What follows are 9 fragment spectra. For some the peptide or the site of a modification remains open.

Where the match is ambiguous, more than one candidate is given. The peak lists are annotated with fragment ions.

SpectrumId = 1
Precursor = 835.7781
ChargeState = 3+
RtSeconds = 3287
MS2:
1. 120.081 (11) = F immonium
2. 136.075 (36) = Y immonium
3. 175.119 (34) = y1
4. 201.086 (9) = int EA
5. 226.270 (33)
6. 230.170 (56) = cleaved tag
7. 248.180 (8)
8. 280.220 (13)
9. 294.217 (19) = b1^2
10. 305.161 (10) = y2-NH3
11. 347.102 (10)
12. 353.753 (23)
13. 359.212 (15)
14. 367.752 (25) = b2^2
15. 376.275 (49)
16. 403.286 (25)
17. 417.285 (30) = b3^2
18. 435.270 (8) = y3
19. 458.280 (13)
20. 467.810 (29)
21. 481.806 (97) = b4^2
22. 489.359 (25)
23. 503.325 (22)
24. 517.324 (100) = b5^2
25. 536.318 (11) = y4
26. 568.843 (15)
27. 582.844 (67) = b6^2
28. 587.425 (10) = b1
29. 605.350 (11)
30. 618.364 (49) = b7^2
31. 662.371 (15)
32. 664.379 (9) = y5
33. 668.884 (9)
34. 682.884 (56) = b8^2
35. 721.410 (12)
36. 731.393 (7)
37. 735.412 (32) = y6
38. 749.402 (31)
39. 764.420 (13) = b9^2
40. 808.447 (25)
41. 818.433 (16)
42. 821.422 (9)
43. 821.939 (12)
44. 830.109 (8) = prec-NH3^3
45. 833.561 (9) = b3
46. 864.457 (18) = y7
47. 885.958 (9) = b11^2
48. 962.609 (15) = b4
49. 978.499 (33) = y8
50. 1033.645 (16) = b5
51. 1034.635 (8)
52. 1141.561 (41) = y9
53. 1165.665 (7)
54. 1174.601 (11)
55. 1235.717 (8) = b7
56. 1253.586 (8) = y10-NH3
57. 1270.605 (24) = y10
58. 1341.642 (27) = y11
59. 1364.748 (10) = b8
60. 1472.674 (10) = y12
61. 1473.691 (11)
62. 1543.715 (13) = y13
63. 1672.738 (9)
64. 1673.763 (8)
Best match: [TMT6plex]-K[TMT6plex]FVEAMAEYNEAQTLFR (prob. 99%)

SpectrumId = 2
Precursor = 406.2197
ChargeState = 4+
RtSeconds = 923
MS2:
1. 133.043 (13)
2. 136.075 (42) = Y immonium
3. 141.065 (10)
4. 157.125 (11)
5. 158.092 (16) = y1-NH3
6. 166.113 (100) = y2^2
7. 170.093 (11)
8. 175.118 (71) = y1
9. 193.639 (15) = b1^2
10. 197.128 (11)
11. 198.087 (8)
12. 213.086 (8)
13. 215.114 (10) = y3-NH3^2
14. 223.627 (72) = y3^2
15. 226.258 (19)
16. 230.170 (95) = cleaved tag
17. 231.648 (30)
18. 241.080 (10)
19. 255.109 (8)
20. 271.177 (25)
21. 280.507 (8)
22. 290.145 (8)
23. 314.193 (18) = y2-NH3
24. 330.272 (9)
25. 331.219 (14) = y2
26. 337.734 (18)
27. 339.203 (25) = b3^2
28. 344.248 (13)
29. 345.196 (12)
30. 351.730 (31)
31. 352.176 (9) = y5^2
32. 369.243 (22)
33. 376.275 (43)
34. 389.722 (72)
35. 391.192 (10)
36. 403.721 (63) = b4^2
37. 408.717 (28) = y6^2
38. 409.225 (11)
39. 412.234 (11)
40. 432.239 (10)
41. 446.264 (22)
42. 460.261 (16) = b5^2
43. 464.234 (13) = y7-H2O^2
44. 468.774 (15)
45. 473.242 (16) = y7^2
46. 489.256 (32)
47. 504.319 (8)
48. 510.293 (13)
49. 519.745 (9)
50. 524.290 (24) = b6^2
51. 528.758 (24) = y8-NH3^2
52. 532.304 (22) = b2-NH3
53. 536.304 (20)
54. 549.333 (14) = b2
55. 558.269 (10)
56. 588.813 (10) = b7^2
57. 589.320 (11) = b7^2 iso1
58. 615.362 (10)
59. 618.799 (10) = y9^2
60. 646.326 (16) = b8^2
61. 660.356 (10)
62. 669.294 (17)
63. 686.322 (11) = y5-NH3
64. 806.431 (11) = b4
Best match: [TMT6plex]-RYQEIQEDRR (prob. 99%)

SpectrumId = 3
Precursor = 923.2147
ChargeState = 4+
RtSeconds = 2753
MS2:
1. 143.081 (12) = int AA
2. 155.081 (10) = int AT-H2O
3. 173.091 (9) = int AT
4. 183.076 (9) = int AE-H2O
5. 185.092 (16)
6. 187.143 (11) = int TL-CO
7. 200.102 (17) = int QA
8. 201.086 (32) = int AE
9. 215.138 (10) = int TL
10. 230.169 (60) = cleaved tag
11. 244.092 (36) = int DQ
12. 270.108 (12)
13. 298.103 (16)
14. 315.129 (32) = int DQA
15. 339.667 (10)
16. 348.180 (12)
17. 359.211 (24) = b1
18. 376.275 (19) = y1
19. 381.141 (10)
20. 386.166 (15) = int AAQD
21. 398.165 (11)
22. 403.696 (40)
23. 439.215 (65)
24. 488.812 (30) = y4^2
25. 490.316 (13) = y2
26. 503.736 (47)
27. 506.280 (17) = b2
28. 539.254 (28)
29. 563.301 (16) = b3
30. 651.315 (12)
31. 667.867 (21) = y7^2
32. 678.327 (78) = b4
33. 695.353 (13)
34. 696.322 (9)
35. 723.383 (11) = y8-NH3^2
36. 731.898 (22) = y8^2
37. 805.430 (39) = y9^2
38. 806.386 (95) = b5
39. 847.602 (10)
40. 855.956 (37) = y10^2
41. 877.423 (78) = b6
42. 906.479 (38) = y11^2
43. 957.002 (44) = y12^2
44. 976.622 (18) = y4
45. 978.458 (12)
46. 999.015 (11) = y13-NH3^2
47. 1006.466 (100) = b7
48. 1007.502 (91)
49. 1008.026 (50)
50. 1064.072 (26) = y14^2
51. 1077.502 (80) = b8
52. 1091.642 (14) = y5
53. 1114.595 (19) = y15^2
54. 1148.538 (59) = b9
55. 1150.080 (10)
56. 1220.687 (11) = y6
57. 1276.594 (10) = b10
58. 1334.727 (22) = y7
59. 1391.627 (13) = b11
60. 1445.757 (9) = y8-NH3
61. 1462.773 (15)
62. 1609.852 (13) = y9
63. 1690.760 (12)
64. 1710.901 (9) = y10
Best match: [TMT6plex]-EFGDQAEAAQDATLTTTTFQNEDEK[TMT6plex]NK[TMT6plex] (prob. 99%)

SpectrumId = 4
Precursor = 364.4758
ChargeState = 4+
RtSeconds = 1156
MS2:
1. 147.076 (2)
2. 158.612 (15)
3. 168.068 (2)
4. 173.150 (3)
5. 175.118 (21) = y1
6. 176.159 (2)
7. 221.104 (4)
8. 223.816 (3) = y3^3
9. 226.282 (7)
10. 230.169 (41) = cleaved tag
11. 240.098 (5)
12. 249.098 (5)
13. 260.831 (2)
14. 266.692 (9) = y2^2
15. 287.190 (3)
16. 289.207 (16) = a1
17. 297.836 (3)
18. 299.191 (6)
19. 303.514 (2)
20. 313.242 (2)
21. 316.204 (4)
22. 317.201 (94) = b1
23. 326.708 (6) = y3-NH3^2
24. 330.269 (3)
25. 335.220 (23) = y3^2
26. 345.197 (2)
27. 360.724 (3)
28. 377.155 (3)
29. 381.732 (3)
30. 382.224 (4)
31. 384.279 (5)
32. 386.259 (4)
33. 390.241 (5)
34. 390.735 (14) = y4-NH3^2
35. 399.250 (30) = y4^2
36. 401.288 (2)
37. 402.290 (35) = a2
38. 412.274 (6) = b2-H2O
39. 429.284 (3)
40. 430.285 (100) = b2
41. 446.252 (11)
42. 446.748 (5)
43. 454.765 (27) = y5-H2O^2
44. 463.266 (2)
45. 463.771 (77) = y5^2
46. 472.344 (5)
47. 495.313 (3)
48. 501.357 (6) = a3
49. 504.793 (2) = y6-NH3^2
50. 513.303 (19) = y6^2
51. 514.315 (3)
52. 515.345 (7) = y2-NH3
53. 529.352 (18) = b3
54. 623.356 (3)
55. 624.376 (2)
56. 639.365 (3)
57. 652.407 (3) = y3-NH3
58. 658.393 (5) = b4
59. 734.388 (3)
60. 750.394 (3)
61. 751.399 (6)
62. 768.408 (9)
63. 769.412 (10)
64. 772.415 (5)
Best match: [TMT6plex]-SLVEQHK[TMT6plex]R (prob. 99%)

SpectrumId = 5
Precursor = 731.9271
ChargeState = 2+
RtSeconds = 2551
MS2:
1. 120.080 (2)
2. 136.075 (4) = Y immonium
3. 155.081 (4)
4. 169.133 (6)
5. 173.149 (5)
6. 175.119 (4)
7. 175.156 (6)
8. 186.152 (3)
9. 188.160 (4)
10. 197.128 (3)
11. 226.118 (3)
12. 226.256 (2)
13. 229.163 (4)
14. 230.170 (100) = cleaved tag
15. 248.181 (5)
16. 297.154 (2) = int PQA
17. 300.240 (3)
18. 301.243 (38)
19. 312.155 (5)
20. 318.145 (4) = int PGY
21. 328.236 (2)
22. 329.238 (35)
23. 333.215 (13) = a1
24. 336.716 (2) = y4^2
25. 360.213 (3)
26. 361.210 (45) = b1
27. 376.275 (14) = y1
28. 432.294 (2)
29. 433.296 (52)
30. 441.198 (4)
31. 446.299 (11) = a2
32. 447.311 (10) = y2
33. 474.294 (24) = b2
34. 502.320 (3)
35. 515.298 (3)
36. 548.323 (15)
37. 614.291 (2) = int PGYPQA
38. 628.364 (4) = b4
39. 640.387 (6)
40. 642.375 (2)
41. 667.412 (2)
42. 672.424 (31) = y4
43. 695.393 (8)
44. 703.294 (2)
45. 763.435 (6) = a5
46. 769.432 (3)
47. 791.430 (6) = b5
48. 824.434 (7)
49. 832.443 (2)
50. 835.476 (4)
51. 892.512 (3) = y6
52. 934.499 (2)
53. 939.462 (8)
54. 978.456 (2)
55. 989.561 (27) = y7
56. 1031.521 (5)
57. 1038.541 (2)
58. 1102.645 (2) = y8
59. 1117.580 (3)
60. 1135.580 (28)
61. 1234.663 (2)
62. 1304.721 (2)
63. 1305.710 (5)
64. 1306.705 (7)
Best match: [TMT6plex]-MIPGYPQAK[TMT6plex] (prob. 99%)

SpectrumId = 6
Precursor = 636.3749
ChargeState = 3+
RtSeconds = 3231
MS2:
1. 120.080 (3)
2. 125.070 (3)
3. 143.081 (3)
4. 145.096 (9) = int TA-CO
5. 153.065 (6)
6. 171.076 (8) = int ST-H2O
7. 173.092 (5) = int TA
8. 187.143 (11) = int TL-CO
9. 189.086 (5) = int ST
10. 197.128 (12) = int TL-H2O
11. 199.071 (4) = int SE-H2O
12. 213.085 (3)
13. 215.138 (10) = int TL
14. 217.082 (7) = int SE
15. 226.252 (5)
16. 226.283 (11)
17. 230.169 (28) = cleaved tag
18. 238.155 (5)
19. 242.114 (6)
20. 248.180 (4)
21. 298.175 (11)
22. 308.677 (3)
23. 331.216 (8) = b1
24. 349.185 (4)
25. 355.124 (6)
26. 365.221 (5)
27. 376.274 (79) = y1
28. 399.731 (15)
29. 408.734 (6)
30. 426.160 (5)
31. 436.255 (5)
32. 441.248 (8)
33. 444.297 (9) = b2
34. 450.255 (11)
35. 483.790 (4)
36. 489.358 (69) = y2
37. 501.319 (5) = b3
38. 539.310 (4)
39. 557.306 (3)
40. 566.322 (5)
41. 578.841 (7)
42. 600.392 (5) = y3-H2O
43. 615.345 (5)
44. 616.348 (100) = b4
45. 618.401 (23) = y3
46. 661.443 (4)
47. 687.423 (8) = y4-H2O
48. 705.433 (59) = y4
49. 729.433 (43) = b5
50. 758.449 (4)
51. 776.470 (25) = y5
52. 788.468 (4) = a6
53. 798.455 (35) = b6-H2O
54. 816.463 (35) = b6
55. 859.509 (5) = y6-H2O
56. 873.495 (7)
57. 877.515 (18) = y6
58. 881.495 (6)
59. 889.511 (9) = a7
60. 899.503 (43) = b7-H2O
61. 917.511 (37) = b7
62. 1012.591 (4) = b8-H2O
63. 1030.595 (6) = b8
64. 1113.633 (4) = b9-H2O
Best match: [TMT6plex]-TIGDLSTLTASEIK[TMT6plex] (prob. 99%)

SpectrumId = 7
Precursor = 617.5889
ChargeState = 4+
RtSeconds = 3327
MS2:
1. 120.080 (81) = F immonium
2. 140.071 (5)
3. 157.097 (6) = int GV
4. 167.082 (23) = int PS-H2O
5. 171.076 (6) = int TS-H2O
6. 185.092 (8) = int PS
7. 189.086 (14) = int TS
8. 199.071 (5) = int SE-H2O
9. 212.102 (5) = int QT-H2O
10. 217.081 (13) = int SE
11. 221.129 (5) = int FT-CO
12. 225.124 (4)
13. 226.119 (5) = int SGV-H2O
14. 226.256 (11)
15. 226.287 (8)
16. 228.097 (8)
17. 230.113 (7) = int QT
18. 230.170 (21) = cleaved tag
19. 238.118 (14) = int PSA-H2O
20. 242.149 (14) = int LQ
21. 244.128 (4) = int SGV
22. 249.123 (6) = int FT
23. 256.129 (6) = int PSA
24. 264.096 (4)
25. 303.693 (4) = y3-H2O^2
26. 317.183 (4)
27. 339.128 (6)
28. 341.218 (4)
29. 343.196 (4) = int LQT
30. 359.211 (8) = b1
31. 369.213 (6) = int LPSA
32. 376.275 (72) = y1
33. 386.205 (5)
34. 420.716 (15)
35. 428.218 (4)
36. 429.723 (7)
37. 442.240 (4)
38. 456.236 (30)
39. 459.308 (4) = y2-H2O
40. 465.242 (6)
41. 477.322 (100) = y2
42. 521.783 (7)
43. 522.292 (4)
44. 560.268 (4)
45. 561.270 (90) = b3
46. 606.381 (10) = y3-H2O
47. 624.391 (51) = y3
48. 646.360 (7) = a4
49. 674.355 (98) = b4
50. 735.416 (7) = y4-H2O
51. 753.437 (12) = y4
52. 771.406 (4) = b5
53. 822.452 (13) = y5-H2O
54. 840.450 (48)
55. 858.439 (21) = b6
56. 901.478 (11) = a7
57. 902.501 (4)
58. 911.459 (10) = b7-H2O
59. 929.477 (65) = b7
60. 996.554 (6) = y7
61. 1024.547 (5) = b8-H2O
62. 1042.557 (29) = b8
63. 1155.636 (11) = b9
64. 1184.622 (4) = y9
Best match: [TMT6plex]-ESDLPSAILQTSGVSEFTK[TMT6plex] (prob. 99%)

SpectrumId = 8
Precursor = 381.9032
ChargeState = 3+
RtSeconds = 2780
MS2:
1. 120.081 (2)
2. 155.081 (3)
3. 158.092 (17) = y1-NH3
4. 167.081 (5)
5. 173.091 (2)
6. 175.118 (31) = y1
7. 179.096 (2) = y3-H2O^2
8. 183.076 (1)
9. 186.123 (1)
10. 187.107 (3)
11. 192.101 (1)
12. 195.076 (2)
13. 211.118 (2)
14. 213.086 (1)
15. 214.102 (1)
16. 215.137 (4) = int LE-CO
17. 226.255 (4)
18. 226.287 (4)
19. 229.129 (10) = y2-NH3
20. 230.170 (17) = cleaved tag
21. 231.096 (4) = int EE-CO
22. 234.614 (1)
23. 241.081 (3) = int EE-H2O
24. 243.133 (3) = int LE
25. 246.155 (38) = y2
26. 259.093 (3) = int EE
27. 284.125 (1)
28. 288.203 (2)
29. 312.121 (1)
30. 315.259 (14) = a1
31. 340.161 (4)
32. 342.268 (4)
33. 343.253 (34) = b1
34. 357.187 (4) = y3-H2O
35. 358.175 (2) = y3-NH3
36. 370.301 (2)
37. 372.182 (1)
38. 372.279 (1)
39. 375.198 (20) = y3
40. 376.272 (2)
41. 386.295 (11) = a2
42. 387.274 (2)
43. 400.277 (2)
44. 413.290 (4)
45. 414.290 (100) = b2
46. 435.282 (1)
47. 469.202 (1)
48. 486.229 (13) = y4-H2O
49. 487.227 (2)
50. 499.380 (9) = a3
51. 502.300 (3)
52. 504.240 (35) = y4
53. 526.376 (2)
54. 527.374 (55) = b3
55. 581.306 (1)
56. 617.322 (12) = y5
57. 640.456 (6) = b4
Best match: [TMT6plex]-LALLEEAR (prob. 50%); or [TMT6plex]-IALLEEAR (prob. 50%)

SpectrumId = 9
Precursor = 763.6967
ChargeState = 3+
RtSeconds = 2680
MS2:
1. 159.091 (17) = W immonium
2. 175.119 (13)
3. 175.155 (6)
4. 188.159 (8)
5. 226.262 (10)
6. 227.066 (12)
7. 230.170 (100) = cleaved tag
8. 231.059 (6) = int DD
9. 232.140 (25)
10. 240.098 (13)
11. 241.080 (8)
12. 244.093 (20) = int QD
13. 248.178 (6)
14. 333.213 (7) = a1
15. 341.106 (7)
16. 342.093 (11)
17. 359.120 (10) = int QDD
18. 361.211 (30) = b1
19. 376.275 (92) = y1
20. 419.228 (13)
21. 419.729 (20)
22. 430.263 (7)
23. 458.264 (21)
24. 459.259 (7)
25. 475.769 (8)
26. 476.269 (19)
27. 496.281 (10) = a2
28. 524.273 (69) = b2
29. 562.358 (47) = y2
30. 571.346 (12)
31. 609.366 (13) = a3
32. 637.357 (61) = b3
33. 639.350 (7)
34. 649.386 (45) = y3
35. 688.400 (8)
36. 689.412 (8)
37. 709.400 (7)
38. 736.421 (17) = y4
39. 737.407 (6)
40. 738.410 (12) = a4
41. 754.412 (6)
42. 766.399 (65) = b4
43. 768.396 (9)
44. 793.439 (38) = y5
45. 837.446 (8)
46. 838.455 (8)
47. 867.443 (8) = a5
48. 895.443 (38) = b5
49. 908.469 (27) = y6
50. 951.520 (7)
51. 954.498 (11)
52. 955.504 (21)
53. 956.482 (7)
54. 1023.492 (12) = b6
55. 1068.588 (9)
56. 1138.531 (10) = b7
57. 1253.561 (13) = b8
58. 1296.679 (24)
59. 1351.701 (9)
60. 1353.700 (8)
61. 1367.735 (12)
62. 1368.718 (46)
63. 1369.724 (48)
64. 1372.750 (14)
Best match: [TMT6plex]-MYIEEQDDQDGSSWK[TMT6plex] (prob. 99%)

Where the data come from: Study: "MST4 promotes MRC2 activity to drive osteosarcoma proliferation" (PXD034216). The biological source of the sample is Homo sapiens. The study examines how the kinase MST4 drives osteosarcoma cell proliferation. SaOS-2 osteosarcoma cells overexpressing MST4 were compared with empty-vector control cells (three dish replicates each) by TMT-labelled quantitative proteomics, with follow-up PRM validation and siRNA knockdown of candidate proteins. Sample conditions: strain: SaOS-2; material: osteosarcoma cells; tmt mix: MST4 overexpression and empty vector control, three replicates each. The digesting enzyme was trypsin. Precursors were fragmented using HCD; instrument: Orbitrap Fusion.